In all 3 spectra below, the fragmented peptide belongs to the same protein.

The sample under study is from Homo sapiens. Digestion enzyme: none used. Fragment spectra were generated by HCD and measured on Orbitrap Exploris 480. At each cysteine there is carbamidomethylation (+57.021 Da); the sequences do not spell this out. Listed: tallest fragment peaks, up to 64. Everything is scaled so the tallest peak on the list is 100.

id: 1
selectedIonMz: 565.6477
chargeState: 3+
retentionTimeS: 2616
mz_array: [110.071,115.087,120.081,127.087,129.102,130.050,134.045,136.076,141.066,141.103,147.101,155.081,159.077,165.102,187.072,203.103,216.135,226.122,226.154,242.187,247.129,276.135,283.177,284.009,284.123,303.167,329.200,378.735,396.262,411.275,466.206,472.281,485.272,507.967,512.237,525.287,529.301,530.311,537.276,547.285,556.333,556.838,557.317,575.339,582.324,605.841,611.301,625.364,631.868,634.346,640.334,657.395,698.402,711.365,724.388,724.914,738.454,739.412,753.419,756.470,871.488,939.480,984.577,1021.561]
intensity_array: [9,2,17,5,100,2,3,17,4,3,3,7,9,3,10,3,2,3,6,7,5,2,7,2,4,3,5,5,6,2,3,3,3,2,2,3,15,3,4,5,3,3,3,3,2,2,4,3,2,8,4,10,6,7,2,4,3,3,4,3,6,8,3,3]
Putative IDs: {"GELKGPELDVKGPKLD": 0.99}
Peak assignments: 529.301 y(5), 187.072 b(2), 657.395 y(6), 159.077 a(2), 634.346 y(12)++, 939.480 b(9), 283.177 int(KGP), 711.365 b(7), 396.262 int(LKGP), 871.488 y(8), 698.402 y(13)++, 378.735 y(7)++, 329.200 y(6)++, 247.129 y(2), 724.914 b(14)++, 284.123 int(GPE), 485.272 b(5), 756.470 y(7), 472.281 y(4), 984.577 y(9), 557.317 y(10)++, 134.045 y(1), 738.454 y(7)-H2O, 411.275 int(KGPK), 605.841 y(11)++, 582.324 b(6)

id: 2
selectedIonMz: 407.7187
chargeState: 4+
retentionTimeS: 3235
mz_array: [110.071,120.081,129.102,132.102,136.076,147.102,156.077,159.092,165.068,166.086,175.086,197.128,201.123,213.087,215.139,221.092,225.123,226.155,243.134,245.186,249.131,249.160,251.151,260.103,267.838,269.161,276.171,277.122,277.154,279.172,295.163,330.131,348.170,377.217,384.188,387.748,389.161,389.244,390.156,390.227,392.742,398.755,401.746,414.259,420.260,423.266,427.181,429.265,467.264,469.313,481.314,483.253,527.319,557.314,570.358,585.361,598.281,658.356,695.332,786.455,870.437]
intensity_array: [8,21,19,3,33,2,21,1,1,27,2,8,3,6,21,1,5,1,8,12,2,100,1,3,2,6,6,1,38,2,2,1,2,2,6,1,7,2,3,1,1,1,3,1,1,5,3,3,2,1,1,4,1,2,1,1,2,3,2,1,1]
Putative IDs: {"FKTPKISMPDVDLH": 0.99}
Peak assignments: 120.081 Imm-F, 156.077 y(1), 110.071 Imm-H, 269.161 y(2), 276.171 b(2), 384.188 y(3), 483.253 y(4), 401.746 b(7)++, 598.281 y(5), 695.332 y(6), 377.217 b(3), 348.170 y(6)++, 467.264 b(8)++, 251.151 y(2)-H2O, 392.742 b(7)-H2O++

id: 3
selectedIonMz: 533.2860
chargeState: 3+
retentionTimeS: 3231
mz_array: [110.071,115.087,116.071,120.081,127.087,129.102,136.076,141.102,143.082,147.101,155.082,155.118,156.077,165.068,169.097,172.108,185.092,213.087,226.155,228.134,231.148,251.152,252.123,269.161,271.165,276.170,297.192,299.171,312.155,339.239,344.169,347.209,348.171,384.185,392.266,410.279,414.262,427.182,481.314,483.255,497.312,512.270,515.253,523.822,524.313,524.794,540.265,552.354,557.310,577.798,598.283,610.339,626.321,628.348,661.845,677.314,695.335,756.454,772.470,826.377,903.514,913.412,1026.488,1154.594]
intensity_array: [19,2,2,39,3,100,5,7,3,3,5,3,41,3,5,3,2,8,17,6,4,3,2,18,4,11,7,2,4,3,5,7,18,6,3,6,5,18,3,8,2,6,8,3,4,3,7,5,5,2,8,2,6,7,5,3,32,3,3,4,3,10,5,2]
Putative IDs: {"FKAPKISMPDVDLH": 0.99}
Peak assignments: 156.077 y(1), 120.081 Imm-F, 695.335 y(6), 110.071 Imm-H, 427.182 int(PDVD), 348.171 y(6)++, 269.161 y(2), 226.155 int(PK), 276.170 b(2), 913.412 y(8), 213.087 int(PD), 598.283 y(5), 483.255 y(4), 297.192 int(KAP), 540.265 int(PDVDL), 141.102 int(AP-CO), 347.209 b(3), 626.321 y(11)++, 384.185 y(3), 410.279 int(APKI), 1026.488 y(9), 557.310 int(PKISM), 661.845 y(12)++, 169.097 int(AP), 826.377 y(7), 312.155 int(PDV), 251.152 y(2)-H2O, 903.514 b(8), 339.239 int(PKI), 772.470 b(7), 577.798 y(10)++, 185.092 int(PD-CO), 1154.594 y(10)

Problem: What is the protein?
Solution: Neuroblast differentiation-associated protein AHNAK (AHNAK, Q09666).